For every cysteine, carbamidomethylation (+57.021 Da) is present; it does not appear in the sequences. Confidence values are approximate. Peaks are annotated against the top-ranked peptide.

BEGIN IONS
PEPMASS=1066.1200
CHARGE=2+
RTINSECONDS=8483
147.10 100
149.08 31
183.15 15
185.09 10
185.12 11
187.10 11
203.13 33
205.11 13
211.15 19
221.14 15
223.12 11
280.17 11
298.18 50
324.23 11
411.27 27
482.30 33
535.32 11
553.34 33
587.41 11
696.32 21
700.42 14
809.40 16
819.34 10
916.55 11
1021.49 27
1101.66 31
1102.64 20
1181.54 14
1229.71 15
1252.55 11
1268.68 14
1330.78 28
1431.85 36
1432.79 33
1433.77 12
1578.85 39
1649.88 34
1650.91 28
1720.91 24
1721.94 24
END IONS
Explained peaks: 587.41 = y5+, 916.55 = y8+ +SEL, 1101.66 = y10+ +GQ, 1229.71 = y11+ +Q, 1330.78 = y12+ +T, 1578.85 = y14+ +FT, 1649.88 = y15+ +A, 185.09 = b2+ +SP, 298.18 = b3+ +L, 411.27 = b4+ +L, 482.30 = b5+ +A, 553.34 = b6+ +A, 700.42 = b7+ +F, 280.17 = b3-H2O+, 535.32 = b6-H2O+, 324.23 = internal PLL
Peptide matches:
#1 SPLLAAFTTQGQSELTLLLK | confident
Elemental formula: C97H163N23O30 | Error: +14.9 ppm | Matched intensity: 40% | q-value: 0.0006 | Neutral mass: 2130.225 Da | Residues whose order the peaks leave open: S1-P2, G11-Q12, S13-L15, T16-K20

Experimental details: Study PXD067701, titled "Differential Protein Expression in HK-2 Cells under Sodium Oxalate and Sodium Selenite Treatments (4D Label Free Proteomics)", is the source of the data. The sample originates from Homo sapiens. Sample details: strain: HK-2; material: cells. Cleaved with trypsin. Which instrument and fragmentation? Q Exactive and HCD.